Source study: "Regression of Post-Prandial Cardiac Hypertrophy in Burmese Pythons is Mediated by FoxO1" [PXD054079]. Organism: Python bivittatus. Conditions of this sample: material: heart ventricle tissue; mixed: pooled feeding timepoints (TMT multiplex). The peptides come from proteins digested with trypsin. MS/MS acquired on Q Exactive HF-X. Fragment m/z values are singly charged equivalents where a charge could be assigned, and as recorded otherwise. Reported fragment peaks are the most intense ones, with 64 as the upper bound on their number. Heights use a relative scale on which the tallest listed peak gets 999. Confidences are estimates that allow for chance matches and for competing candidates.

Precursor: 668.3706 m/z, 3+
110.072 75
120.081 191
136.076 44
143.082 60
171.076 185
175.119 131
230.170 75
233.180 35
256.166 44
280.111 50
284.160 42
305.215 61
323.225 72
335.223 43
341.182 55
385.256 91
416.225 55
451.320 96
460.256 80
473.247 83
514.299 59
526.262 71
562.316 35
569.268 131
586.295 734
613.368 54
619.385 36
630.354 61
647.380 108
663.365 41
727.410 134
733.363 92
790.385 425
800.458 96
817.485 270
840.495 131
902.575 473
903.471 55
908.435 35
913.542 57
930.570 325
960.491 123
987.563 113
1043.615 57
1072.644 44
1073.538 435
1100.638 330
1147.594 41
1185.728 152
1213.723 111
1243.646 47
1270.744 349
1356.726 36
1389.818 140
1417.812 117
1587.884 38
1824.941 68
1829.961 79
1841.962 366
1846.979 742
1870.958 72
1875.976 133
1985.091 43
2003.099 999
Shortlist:
  (tmtpro)-RGEIGLP(ox)GIGFP(ox)GPSGR (0.90)
Error: -1.0 ppm
Protein match: Collagen alpha-6(IV) chain isoform X1 (COL4A6, A0A9F5IE85)
Neutral mass: 2002.090 Da
Order not fixed by the main ion series: R1-E3, P14-G16
Annotation: 120.08 is imm F; 143.08 is int(P(ox)G-CO); 171.08 is int(P(ox)G); 175.12 is y1; 284.16 is int(GLP(ox)); 305.22 is intact tag; 341.18 is int(GLP(ox)G); 416.23 is y4; 473.25 is y5; 569.27 is y6-NH3; 586.30 is y6; 619.39 is a3; 630.35 is b3-NH3; 647.38 is b3; 733.36 is y7; 790.39 is y8; 800.46 is b5-NH3; 817.49 is b5; 902.58 is a6; 903.47 is y9; 913.54 is b6-NH3; 930.57 is b6; 960.49 is y10; 1043.62 is b7; 1072.64 is a8; 1073.54 is y11; 1100.64 is b8; 1185.73 is a9; 1213.72 is b9; 1243.65 is y13; 1270.74 is b10; 1356.73 is y14; 1389.82 is a11; 1417.81 is b11; 1587.88 is b13; 2003.10 is precursor